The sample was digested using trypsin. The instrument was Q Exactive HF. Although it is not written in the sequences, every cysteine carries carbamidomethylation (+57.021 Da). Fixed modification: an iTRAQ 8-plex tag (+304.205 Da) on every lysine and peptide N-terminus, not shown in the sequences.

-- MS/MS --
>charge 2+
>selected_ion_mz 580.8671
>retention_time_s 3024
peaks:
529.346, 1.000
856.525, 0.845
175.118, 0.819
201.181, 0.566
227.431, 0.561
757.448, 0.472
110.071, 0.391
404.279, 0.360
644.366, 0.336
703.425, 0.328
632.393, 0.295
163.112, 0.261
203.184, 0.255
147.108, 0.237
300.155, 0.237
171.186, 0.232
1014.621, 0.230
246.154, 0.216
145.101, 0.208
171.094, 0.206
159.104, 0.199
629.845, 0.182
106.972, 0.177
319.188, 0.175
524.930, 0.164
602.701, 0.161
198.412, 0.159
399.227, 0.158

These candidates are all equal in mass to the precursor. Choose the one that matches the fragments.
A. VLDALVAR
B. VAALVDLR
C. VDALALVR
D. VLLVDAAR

Which one? A, VLDALVAR.

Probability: 0.99
Marked peaks:
- y1+, 175.118
- y2+, 246.154
- y5+, 529.346
- y6+, 644.366
- y7+, 757.448
- b1+, 404.279
- b3+, 632.393
- b4+, 703.425
- internal LDA, 300.155